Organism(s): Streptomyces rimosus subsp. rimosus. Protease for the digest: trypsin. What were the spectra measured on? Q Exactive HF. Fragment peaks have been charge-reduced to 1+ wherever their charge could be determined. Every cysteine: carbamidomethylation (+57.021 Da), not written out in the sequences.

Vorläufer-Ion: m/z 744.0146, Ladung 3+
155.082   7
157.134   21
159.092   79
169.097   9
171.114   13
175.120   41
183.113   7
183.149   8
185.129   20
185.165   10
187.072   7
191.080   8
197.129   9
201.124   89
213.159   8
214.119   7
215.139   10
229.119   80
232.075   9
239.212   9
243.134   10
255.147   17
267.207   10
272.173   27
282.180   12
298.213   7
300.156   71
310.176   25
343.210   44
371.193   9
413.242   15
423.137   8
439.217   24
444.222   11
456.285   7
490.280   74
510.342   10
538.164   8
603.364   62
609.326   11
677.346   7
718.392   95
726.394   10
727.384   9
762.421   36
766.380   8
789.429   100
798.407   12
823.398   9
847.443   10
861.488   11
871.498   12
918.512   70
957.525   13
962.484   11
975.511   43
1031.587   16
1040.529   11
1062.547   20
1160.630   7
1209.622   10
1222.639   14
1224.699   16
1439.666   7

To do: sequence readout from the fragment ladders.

The 3+ precursor ion, m/z 744.0146, has neutral mass 2229.022 Da.

Series: y; read from: C-terminus; start: water plus a proton (19.018):
y1 175.120: +156.102 = R
y2 272.173: +97.053 = P
y3 343.210: +71.037 = A
y4 490.280: +147.070 = F
y5 603.364: +113.084 = L/I
y6 718.392: +115.028 = D
y7 789.429: +71.037 = A
y8 975.511: +186.082 = W
y9 1062.547: +87.036 = S
y10 1209.622: +147.075 = F
y12 1439.666: +230.044 = maybe D + D
From the final y ion to the full peptide (MH+): 790.36 = residues not identified by this step

Reading from the N-terminal end, the b series starts at a proton (1.007):
b2 229.119: +228.112 = tentatively D + L/I, or E + V, or M + P, order unknown
b3 300.156: +71.037 = A
b4 413.242: +113.086 = L/I

b 413.242 plus y 1439.666 differs from the neutral mass plus two protons by 378.13 = residues not identified by this step

These singly charged ions give only part of the sequence: {228.112}AL{378.13}{230.044}FSWADLFAPR. Each L may be isoleucine.

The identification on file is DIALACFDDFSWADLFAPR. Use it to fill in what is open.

DI weighs 228.111, for the gap of 228.112.
AC[Carbamidomethyl]F weighs 378.136, for the gap of 378.13.
DD weighs 230.054, for the gap of 230.044.
Whole peptide: calculated 2229.020 Da, measured 2229.022.

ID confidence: 0.99
Annotation:
157.134 → int(IA-28)
159.092 → imm(W)
169.097 → int(AP)
175.120 → y1
185.129 → int(IA)
187.072 → int(AD)
201.124 → a2
229.119 → b2
232.075 → int(AC)
255.147 → y2-17
272.173 → y2
298.213 → int(IAL)
300.156 → b3
343.210 → y3
413.242 → b4
423.137 → int(CFD)
490.280 → y4
538.164 → int(CFDD)
603.364 → y5
718.392 → y6
789.429 → y7
975.511 → y8
1062.547 → y9
1209.622 → y10
1439.666 → y12